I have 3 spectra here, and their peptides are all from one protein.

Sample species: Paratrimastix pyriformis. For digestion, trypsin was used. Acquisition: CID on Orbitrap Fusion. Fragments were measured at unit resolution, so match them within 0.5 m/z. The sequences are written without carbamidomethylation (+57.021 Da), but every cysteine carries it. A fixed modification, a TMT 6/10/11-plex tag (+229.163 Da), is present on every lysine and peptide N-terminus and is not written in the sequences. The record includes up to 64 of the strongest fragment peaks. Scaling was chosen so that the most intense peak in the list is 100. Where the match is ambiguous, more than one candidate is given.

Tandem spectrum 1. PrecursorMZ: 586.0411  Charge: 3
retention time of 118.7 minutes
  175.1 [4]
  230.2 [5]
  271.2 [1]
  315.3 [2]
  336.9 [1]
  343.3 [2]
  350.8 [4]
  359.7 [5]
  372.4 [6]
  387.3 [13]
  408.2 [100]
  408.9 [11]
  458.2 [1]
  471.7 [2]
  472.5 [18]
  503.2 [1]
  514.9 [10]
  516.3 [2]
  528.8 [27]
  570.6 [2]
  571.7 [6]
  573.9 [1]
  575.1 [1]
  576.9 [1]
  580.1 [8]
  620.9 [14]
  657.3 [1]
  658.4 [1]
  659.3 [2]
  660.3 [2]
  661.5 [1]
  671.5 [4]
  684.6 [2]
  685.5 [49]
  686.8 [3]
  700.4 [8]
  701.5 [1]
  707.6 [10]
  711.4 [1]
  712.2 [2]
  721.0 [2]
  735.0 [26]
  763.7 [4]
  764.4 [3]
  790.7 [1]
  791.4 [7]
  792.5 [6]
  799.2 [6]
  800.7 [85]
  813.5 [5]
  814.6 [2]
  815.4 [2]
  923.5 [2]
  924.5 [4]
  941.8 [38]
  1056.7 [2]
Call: IKDQLIAEVLR
Confidence in the match: 99%
Not ruled out: none
Peak annotations: b_3^2 408.2; b_8^2 685.5; y_9^2 or b_5^2 528.8; b_9^2 735.0; b_4^2 472.5; b_7^2 620.9; y_3 387.3; y_10^2 707.6; precursor-H2O^3 580.1; y_6 700.4; b_10^2 791.4; y_7 813.5; y_8-NH3 924.5; y_1 175.1; y_4 516.3; y_7 iso1 814.6; b_1 343.3; y_6 iso1 701.5

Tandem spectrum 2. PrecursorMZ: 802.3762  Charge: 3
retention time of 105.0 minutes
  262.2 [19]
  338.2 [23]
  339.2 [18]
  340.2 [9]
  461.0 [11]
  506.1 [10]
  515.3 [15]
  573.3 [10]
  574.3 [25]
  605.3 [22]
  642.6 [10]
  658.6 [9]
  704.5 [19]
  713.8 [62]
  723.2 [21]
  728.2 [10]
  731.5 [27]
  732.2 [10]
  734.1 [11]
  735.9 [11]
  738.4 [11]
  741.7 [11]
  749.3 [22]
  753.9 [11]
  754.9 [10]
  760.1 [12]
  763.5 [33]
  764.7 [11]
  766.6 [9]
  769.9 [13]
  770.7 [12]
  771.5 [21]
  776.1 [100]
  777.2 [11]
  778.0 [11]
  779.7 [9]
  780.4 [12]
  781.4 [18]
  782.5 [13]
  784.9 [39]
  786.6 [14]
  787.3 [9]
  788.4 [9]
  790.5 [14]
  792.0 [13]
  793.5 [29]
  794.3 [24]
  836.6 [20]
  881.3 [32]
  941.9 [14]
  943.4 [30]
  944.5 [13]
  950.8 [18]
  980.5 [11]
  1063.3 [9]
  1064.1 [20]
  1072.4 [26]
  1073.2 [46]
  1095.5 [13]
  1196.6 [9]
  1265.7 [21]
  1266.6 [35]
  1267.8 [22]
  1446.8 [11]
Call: WVPSEDEHTDVFIDEDSR
Confidence in the match: 99%
Not ruled out: none
Peak annotations: b_10^2 713.8; y_7 881.3; b_6 943.4; b_7 or b_16^2 1072.4; b_8^2 605.3; b_12^2 836.6; y_2 262.2; b_10-H2O^2 704.5; b_14^2 950.8; b_2 515.3; y_9 1095.5; b_6 iso1 944.5; b_11-H2O^2 753.9; y_6 734.1; y_8 980.5; y_12^2 732.2; y_4 506.1; y_10 1196.6

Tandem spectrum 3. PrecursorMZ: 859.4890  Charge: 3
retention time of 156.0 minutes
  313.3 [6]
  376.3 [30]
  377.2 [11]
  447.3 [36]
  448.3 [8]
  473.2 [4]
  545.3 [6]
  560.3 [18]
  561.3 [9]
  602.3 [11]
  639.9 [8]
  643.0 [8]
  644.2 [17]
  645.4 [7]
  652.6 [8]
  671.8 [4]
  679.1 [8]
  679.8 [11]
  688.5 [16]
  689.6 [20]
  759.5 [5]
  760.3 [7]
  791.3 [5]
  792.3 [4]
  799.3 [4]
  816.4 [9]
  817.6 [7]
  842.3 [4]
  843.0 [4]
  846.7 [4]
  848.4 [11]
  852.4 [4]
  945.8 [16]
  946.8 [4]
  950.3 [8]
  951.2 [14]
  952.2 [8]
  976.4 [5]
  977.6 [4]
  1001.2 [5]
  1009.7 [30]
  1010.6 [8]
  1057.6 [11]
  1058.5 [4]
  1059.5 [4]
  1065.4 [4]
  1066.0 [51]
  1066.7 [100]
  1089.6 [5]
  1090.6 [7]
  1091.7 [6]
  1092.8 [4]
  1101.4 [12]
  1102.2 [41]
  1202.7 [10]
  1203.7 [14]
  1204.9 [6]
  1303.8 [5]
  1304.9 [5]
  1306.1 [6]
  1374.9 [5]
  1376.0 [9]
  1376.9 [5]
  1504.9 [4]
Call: FGPIFGQILTAEEQQQLAK
Confidence in the match: 99%
Not ruled out: none
Peak annotations: b_17^2 1066.0; y_2 447.3; y_1 376.3; y_3 560.3; y_4 688.5; b_18^2 1101.4; b_6 848.4; b_9^2 or y_8^2 602.3; b_9 or y_8 1202.7; y_5 816.4; b_11-H2O^2 or y_10-H2O^2 679.1; y_2 iso1 448.3; b_8 1089.6; b_7 976.4; b_10 1303.8

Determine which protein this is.
Importin alpha re-exporter (PAPYR_7911, A0ABQ8UGG4).

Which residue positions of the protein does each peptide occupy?
WVPSEDEHTDVFIDEDSR (67-84), IKDQLIAEVLR (87-97), FGPIFGQILTAEEQQQLAK (1033-1051).

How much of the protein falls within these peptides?
The coverage comes to 48 of 1063 residues, or 5%.